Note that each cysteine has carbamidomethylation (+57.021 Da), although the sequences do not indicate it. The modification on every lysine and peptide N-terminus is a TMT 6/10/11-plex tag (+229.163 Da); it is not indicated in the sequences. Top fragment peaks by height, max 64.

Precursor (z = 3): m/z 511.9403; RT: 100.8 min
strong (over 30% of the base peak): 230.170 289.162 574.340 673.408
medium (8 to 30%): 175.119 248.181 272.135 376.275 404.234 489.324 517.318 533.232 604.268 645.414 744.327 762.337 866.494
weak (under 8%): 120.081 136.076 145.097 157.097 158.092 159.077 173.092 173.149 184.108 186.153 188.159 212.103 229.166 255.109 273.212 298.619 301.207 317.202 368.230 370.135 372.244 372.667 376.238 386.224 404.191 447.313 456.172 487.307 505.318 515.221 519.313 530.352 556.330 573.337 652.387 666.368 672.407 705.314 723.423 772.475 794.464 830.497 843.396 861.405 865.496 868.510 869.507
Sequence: SSIGVVGTAEDNR
Assignment confidence: confident, 99%
Modified residues: only the fixed ones; Chemical formula: C60[13C]4H109N18[15N]O24; Intensity explained: 77%; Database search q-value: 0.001; Observed mass: 1532.799 Da; Specificity: one end was not made by the enzyme; Residues the ladder does not order: none
Peak identities:
574.340  b4
289.162  y2
673.408  b5
230.170  tag ion
762.337  y7
645.414  a5
404.234  b2
604.268  y5
175.119  y1
517.318  b3
272.135  y2-NH3
533.232  y4
744.327  y7-H2O
489.324  a3
404.191  y3
861.405  y8
317.202  b1
705.314  y6
158.092  y1-NH3
372.667  y7-H2O 2+
376.238  a2
145.097  int. TA-CO
843.396  y8-H2O
173.092  int. TA
515.221  y4-H2O
159.077  int. GT
157.097  int. GV
772.475  b6
386.224  b2-H2O
556.330  b4-H2O

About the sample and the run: Material from Homo sapiens was analysed. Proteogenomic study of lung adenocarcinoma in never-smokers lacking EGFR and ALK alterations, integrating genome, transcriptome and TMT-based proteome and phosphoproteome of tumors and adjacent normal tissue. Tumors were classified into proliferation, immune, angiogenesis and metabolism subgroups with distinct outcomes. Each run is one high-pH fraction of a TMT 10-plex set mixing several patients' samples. Recorded for this sample: material: lung tissue; clinical group: never-smoker lung adenocarcinoma without EGFR or ALK alteration; extract: tryptic peptides, high-pH reversed-phase fraction, global proteome; fraction: 5. The digest was prepared with trypsin. Setup: Q Exactive, HCD.